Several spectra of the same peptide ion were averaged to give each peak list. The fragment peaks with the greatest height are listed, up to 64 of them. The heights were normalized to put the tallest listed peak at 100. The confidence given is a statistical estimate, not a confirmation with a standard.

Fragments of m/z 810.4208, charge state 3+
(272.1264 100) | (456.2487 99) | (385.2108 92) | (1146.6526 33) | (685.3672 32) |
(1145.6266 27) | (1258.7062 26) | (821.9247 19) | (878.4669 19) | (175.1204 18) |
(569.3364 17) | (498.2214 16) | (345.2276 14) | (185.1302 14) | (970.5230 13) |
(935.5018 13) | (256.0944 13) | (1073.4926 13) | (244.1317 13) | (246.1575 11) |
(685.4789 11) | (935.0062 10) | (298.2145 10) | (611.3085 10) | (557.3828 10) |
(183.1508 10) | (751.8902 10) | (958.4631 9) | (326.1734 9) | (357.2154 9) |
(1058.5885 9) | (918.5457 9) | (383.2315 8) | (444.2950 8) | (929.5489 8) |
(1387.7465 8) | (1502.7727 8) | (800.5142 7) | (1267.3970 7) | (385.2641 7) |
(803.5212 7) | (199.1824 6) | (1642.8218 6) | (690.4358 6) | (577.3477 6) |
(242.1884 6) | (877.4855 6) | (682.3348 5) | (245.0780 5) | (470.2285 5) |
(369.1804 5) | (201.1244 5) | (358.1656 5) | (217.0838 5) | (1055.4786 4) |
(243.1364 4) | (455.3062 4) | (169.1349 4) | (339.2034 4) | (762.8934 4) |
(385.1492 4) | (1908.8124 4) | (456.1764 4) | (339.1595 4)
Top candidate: (succ)-DIIAILGMDELSEEDKLVVAR [0.99]
Chemical formula: C105H177N25O38S
Calculated monoisotopic mass: 2428.2407 Da
Protein: ATP synthase subunit beta (atpD, P0ABB4)
Protein positions: 373-393
Organism: Escherichia coli
Assignments:
(272.1264 100) "?" | (456.2487 99) "?" | (385.2108 92) "?" | (1146.6526 33) "?" | (685.3672 32) "y12-H2O++" |
(1145.6266 27) "y10" | (1258.7062 26) "y11" | (821.9247 19) "?" | (878.4669 19) "?" | (175.1204 18) "y1" |
(569.3364 17) "?" | (498.2214 16) "?" | (345.2276 14) "y3" | (185.1302 14) "?" | (970.5230 13) "?" |
(935.5018 13) "?" | (256.0944 13) "?" | (1073.4926 13) "?" | (244.1317 13) "?" | (246.1575 11) "y2" |
(685.4789 11) "y6" | (935.0062 10) "?" | (298.2145 10) "internal-IIA" | (611.3085 10) "?" | (557.3828 10) "y5" |
(183.1508 10) "?" | (751.8902 10) "y13++" | (958.4631 9) "?" | (326.1734 9) "?" | (357.2154 9) "internal-DKL" |
(1058.5885 9) "y9" | (918.5457 9) "?" | (383.2315 8) "?" | (444.2950 8) "y4" | (929.5489 8) "y8" |
(1387.7465 8) "y12" | (1502.7727 8) "y13" | (800.5142 7) "y7" | (1267.3970 7) "?" | (385.2641 7) "?" |
(803.5212 7) "?" | (199.1824 6) "?" | (1642.8218 6) "?" | (690.4358 6) "?" | (577.3477 6) "?" |
(242.1884 6) "?" | (877.4855 6) "?" | (682.3348 5) "?" | (245.0780 5) "?" | (470.2285 5) "?" |
(369.1804 5) "?" | (201.1244 5) "?" | (358.1656 5) "internal-DEL" | (217.0838 5) "?" | (1055.4786 4) "?" |
(243.1364 4) "?" | (455.3062 4) "?" | (169.1349 4) "?" | (339.2034 4) "?" | (762.8934 4) "?" |
(385.1492 4) "?" | (1908.8124 4) "?" | (456.1764 4) "?" | (339.1595 4) "?"

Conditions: The sample is from Escherichia coli. The data were collected using HCD fragmentation.